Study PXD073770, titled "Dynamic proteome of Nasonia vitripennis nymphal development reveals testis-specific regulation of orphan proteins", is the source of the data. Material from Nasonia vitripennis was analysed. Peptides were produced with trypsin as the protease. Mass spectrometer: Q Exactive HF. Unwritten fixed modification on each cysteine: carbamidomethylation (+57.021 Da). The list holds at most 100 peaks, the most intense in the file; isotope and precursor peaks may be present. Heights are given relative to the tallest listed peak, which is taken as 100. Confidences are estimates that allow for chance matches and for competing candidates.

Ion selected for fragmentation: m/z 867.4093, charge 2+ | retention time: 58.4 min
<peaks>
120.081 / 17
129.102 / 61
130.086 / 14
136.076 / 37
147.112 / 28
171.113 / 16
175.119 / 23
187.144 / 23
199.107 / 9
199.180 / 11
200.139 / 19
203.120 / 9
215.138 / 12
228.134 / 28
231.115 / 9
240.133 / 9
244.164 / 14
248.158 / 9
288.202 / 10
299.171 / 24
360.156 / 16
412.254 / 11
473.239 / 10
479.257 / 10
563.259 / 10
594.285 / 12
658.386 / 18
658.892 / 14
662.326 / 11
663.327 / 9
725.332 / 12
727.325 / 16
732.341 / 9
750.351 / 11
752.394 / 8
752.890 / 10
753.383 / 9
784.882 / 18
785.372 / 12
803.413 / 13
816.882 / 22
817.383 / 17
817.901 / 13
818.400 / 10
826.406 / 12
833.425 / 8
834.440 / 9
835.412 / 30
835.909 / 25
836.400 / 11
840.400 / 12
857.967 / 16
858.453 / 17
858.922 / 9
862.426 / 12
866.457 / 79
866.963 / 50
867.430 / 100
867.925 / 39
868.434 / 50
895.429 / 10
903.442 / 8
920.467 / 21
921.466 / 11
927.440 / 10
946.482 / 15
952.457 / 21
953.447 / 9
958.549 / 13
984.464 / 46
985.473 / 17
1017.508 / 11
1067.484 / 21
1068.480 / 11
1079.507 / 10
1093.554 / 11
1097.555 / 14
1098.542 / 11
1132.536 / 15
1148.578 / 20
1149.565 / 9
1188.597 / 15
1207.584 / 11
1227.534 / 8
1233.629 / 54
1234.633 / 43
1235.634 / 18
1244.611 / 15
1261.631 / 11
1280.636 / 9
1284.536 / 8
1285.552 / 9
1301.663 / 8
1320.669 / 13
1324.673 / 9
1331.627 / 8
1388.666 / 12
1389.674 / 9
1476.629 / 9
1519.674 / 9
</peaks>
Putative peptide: TPM[+15.9949]GSFLGSLSSM[+15.9949]SATK, 99%
Mods: oxidation on M3 and oxidation on M13
Calculated mass: 1732.8012 Da
Precursor neutral mass: 1732.804 Da
Identified fragments: 120.081 [imm. F]; 129.102 [y1-H2O]; 130.086 [y1-NH3]; 147.112 [y1]; 171.113 [a2]; 199.107 [b2]; 248.158 [y2]; 663.327 [y7-CH4SO]; 727.325 [y7]; 732.341 [b7-H2O]; 750.351 [b7]; 784.882 [y16-CH4SO++]; 816.882 [y16++]; 817.383 [y16++ M+1]; 840.400 [y8]; 920.467 [y10-CH4SO]; 921.466 [y10-CH4SO M+1]; 927.440 [y9]; 984.464 [y10]; 985.473 [y10 M+1]; 1097.555 [y11]; 1244.611 [y12]; 1324.673 [y14-CH4SO]; 1388.666 [y14]; 1389.674 [y14 M+1]